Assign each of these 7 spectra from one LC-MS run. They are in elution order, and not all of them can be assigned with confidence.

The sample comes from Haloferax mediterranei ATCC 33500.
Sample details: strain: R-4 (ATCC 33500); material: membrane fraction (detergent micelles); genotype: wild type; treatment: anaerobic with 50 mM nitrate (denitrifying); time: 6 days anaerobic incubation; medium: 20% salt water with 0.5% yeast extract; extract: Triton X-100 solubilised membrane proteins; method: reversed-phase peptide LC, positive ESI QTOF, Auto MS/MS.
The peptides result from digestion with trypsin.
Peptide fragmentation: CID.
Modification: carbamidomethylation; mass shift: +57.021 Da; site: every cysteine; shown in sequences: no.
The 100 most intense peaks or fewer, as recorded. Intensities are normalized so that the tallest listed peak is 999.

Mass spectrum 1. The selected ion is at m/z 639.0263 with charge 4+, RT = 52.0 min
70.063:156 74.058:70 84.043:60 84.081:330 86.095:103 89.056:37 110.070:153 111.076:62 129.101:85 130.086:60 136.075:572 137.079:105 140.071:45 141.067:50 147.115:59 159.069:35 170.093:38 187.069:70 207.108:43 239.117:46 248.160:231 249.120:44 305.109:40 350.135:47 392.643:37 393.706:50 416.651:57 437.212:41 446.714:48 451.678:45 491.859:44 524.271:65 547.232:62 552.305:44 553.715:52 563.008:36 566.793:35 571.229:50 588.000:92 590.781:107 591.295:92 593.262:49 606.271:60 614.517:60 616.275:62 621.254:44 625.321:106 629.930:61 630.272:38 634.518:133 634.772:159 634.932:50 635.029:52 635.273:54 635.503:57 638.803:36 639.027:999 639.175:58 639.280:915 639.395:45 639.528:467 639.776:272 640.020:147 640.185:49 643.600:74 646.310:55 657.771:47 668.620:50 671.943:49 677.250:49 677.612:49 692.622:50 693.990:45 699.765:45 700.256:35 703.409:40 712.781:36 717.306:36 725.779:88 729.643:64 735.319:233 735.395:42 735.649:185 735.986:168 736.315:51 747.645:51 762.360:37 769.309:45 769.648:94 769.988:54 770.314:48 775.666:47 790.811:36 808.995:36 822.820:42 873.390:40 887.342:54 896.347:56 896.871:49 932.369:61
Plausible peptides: {"DAYPDKGNLEAGETYEHTFETK with a calcium ion in place of two protons (+37.947 Da); the site is not settled": 0.90}
Source protein: Copper-binding plastocyanin like protein (pcy, I3R9L7)
Marked peaks: [(70.063, "immonium P"), (84.043, "immonium E-H2O"), (84.081, "immonium K-NH3"), (86.095, "immonium L/I"), (110.070, "immonium H"), (129.101, "y1-H2O+"), (130.086, "y1-NH3+"), (136.075, "immonium Y"), (137.079, "immonium Y iso1"), (147.115, "y1+"), (187.069, "b2+"), (248.160, "y2+"), (350.135, "b3+"), (437.212, "y7-H2O++"), (524.271, "y4+"), (616.275, "b12++"), (625.321, "y5+"), (634.518, "precursor-H2O++++"), (634.772, "precursor-NH3++++"), (639.027, "precursor++++"), (639.280, "precursor++++ iso1"), (639.528, "precursor++++ iso2"), (639.776, "precursor++++ iso3"), (643.600, "b17+++"), (699.765, "b13++"), (725.779, "y12++"), (735.319, "y19+++"), (735.649, "y19+++ iso1"), (735.986, "y19+++ iso2"), (736.315, "y19+++ iso3"), (769.309, "b20+++"), (769.648, "b20+++ iso1"), (769.988, "b20+++ iso2"), (822.820, "b15-H2O++"), (887.342, "b16-H2O++"), (896.347, "b16++"), (932.369, "y16++")]

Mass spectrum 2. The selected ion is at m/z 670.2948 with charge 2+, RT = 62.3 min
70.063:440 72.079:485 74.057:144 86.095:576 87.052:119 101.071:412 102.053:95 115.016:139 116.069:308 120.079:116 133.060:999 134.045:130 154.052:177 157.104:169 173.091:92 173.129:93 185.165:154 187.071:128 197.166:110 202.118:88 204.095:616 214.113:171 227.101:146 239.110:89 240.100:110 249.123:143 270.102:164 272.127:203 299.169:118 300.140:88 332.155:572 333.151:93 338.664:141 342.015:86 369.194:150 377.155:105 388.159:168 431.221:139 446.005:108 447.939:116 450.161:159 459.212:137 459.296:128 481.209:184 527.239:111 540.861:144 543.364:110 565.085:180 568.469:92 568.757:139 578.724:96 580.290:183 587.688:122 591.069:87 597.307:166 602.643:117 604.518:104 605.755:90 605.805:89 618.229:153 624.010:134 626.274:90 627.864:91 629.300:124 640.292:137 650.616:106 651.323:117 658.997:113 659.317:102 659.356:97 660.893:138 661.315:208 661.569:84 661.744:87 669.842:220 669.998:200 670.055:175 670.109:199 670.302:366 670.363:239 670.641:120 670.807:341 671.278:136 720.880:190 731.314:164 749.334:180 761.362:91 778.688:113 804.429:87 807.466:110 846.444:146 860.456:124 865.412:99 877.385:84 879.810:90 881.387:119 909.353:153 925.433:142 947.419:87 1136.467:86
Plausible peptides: {"EFGGGMGLCVQAN": 0.99}
Modifications: only the fixed ones; Source protein: proline dehydrogenase (yusM, I3R1E5); Peptide ends: one end was not made by the enzyme
Marked peaks: [(72.079, "immonium V"), (86.095, "immonium L/I"), (101.071, "immonium Q"), (102.053, "a1+"), (120.079, "immonium F"), (133.060, "y1+"), (187.071, "y2-NH3+"), (204.095, "y2+"), (249.123, "a2+"), (299.169, "internal-VQA"), (332.155, "y3+"), (388.159, "internal-CVQ"), (431.221, "y4+"), (618.229, "b7-H2O+"), (731.314, "b8-H2O+"), (749.334, "b8+"), (761.362, "y7+"), (909.353, "b9+"), (1136.467, "b11+")]

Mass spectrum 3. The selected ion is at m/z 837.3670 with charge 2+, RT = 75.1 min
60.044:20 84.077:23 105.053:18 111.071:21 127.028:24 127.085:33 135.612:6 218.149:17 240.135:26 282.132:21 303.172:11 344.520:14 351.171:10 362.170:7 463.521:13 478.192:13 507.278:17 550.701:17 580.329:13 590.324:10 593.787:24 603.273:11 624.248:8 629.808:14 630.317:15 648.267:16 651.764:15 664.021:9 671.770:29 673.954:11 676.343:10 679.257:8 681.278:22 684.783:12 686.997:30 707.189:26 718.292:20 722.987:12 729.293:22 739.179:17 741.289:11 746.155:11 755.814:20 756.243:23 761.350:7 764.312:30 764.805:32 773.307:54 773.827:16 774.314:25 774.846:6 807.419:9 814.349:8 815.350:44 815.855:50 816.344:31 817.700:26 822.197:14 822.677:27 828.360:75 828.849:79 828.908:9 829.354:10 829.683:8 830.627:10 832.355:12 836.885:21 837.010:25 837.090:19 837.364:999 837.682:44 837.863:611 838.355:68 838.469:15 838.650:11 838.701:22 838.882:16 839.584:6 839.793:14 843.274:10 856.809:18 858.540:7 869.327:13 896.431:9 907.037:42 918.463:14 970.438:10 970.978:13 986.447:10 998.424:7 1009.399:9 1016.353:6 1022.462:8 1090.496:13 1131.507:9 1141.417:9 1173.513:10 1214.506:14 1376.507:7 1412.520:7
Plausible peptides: not identified

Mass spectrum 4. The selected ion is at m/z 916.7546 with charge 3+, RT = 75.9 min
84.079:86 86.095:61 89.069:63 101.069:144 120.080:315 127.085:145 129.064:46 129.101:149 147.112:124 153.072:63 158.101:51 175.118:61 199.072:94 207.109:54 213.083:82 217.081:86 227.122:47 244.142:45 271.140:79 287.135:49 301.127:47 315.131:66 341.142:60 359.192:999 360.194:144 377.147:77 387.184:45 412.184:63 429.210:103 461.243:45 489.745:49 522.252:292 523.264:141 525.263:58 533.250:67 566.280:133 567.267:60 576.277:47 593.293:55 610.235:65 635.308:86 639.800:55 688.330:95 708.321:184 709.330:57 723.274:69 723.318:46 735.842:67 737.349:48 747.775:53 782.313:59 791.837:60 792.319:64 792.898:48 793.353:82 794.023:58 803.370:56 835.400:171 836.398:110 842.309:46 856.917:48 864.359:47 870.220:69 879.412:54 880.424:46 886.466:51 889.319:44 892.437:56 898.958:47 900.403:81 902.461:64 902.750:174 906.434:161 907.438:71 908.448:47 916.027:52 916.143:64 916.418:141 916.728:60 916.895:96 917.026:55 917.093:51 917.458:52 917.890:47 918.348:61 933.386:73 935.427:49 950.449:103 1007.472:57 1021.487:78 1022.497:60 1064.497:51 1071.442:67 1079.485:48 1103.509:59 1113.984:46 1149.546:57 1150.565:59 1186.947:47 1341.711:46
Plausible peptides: {"IPDGAAYFATGGFDSEQAAK[+43.0058]DAYPDK": 0.90}
Modifications: carbamylation on K20; Source protein: Copper-binding plastocyanin like protein (pcy, I3R9L7)
Marked peaks: [(84.079, "immonium K-NH3"), (86.095, "immonium L/I"), (101.069, "immonium Q"), (120.080, "immonium F"), (129.064, "internal-GA"), (129.101, "y1-H2O+"), (147.112, "y1+"), (199.072, "internal-SE-H2O"), (217.081, "internal-SE"), (271.140, "internal-QAA"), (287.135, "internal-K[+43.0058]D"), (341.142, "internal-PDGA"), (359.192, "y3+"), (360.194, "y3+ iso1"), (522.252, "y4+"), (525.263, "b6+"), (566.280, "y10-H2O++"), (576.277, "y5-NH3+"), (593.293, "y5+"), (639.800, "y11++"), (688.330, "b7+"), (708.321, "y6+"), (709.330, "y6+ iso1"), (835.400, "b8+"), (836.398, "b8+ iso1"), (879.412, "y7+"), (906.434, "b9+"), (907.438, "b9+ iso1"), (908.448, "b9+ iso2"), (950.449, "y8+"), (1007.472, "b10+"), (1021.487, "y9+"), (1022.497, "y9+ iso1"), (1064.497, "b11+"), (1103.509, "b12-H2O+"), (1113.984, "b22++"), (1149.546, "y10+")]

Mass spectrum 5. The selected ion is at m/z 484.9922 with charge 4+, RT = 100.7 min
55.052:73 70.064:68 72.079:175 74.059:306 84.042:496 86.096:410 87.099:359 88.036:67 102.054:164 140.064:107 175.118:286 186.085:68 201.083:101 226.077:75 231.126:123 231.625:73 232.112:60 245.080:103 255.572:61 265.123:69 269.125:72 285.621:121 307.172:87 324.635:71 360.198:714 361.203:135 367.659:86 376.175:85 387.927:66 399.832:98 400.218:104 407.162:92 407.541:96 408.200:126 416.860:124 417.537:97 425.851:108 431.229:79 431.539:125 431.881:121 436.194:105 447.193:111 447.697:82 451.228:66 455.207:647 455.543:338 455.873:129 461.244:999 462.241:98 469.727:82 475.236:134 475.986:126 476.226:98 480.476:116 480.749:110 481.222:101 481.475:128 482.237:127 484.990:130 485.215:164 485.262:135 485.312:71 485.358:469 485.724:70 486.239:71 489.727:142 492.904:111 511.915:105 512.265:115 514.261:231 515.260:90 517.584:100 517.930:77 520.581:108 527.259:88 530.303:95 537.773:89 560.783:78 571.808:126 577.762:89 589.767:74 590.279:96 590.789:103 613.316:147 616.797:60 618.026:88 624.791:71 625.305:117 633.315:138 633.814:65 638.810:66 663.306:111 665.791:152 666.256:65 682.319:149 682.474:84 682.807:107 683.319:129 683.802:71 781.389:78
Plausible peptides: {"DREIVQNILEDLTGQR + a calcium ion in place of two protons (+37.947 Da) (site open)": 0.65, "DRELVQNILEDLTGQR, carrying a calcium ion in place of two protons (+37.947 Da) at an undetermined site": 0.25}
The sequence fits with Ile and with Leu.
Marked peaks for the leading candidate: [(72.079, "immonium V"), (74.059, "immonium T"), (86.096, "immonium L/I"), (102.054, "immonium E"), (175.118, "y1+"), (231.126, "y4++"), (307.172, "b5++"), (360.198, "y3+"), (361.203, "y3+ iso1"), (400.218, "internal-LTGQ"), (461.244, "y4+"), (484.990, "precursor++++"), (514.261, "b4+"), (589.767, "y10-H2O++"), (590.279, "y10-NH3++"), (624.791, "b10++"), (682.319, "b11++")]

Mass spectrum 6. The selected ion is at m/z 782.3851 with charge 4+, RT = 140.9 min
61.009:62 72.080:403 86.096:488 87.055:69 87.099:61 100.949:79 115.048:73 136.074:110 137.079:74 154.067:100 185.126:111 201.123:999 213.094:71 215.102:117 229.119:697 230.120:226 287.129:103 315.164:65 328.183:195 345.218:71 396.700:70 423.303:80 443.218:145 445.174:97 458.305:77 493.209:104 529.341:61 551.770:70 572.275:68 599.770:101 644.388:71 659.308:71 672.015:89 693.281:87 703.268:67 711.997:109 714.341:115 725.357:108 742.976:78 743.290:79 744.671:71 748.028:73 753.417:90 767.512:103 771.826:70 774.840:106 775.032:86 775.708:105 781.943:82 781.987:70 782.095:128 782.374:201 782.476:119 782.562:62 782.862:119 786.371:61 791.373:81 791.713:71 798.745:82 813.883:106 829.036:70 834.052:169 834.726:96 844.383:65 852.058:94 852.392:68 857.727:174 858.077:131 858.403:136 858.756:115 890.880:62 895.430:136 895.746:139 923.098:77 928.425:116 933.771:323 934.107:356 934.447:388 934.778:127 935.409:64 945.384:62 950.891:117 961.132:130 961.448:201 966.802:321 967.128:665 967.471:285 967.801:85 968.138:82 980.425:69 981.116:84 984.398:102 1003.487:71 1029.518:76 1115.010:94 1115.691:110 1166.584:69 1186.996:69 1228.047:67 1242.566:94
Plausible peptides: {"DIVDIAEM[+15.9949]VHDAGGLLYYDGANLNALLGR + a sodium ion in place of a proton (+21.982 Da) (site open)": 0.40, "anything else": 0.60}
Marked peaks: [(72.080, "immonium V"), (86.096, "immonium L/I"), (87.055, "immonium N"), (87.099, "immonium L/I iso1"), (136.074, "immonium Y"), (201.123, "a2+"), (229.119, "b2+"), (230.120, "b2+ iso1"), (328.183, "b3+"), (345.218, "y3+"), (443.218, "b4+"), (458.305, "y4+"), (529.341, "y5+"), (782.374, "precursor++++"), (834.052, "y23+++"), (844.383, "b16++"), (857.727, "y24+++"), (895.430, "y25+++"), (933.771, "y26+++"), (934.107, "y26+++ iso1"), (934.447, "y26+++ iso2"), (934.778, "y26+++ iso3"), (966.802, "y27+++"), (967.128, "y27+++ iso1"), (1166.584, "y22-NH3++"), (1242.566, "b23++")]

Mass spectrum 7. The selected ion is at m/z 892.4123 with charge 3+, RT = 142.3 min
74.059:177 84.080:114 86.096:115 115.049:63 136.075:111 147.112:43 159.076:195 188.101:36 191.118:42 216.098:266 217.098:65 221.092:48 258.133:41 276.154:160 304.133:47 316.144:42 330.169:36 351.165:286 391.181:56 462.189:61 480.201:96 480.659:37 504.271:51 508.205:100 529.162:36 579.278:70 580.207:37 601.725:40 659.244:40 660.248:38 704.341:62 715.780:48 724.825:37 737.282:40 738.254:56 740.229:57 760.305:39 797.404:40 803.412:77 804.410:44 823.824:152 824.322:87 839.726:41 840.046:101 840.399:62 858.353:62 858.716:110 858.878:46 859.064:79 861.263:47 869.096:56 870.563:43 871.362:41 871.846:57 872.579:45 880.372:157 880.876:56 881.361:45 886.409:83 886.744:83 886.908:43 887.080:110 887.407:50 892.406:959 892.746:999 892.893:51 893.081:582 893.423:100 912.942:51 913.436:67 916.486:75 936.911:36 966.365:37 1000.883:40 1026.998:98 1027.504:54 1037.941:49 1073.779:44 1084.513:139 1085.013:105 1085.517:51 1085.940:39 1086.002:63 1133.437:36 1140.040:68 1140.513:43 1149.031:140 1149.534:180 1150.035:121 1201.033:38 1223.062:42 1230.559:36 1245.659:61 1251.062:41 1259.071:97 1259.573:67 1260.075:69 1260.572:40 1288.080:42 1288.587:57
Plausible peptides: {"TGGYEDDLDVVDISELIVEALDEK + a calcium ion in place of two protons (+37.947 Da) (site open)": 0.90}
Source protein: 4Fe-4S dicluster domain-containing protein (hdrD, I3R150)
Marked peaks: [(74.059, "y1++"), (84.080, "immonium K-NH3"), (86.096, "immonium L/I"), (115.049, "internal-GG"), (136.075, "immonium Y"), (147.112, "y1+"), (159.076, "b2+"), (188.101, "a3+"), (216.098, "b3+"), (221.092, "internal-GY"), (276.154, "y2+"), (391.181, "y3+"), (504.271, "y4+"), (508.205, "b5+"), (704.341, "y6+"), (738.254, "b7+"), (803.412, "y7+"), (804.410, "y7+ iso1"), (886.409, "precursor-H2O+++"), (886.744, "precursor-H2O+++ iso1"), (887.080, "precursor-H2O+++ iso2"), (887.407, "precursor-H2O+++ iso3"), (892.406, "precursor+++"), (892.746, "precursor+++ iso1"), (893.081, "precursor+++ iso2"), (893.423, "precursor+++ iso3"), (912.942, "y16++"), (913.436, "y16++ iso1"), (916.486, "y8+"), (966.365, "b9+"), (1026.998, "y18++"), (1027.504, "y18++ iso1"), (1084.513, "y19++"), (1085.013, "y19++ iso1"), (1085.517, "y19++ iso2"), (1140.040, "y20-H2O++"), (1140.513, "y20-NH3++"), (1149.031, "y20++"), (1149.534, "y20++ iso1"), (1150.035, "y20++ iso2"), (1230.559, "y21++"), (1245.659, "y11+"), (1259.071, "y22++"), (1259.573, "y22++ iso1"), (1260.075, "y22++ iso2"), (1260.572, "y22++ iso3")]